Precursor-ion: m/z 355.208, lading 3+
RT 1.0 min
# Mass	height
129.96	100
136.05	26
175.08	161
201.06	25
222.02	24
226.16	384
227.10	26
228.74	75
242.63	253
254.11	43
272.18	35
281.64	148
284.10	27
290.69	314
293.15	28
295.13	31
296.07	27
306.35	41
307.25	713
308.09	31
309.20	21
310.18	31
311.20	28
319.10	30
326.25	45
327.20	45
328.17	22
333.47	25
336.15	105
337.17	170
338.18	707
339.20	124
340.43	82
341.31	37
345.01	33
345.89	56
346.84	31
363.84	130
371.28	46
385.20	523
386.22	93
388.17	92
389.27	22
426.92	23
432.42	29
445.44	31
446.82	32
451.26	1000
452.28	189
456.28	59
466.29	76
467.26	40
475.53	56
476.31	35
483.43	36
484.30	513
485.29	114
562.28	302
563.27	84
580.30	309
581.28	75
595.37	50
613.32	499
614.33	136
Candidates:
1) LSALVEIYR [almost certain, 99%]
PTMs: none
Molecular formula: C49H82N12O14
Monoisotopic mass: 1062.6073 Da
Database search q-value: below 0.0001
Measured neutral mass: 1062.602 Da
Fragment assignments: 175.08 (y1), 338.18 (y2), 451.26 (y3), 226.16 (y3(2+)), 580.30 (y4), 290.69 (y4(2+)), 201.06 (b2), 272.18 (b3), 385.20 (b4), 484.30 (b5), 242.63 (b5(2+)), 613.32 (b6), 307.25 (b6(2+)), 363.84 (b7(2+)), 281.64 (y4-H2O(2+)), 254.11 (b3-H2O), 136.05 (immonium Y), 386.22 (b4 M+1), 452.28 (y3 M+1), 485.29 (b5 M+1), 581.28 (y4 M+1), 614.33 (b6 M+1)

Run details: The proteins were cleaved with trypsin. Acquired on LTQ Orbitrap Velos. MS2 resolution: low (0.5 m/z tolerance).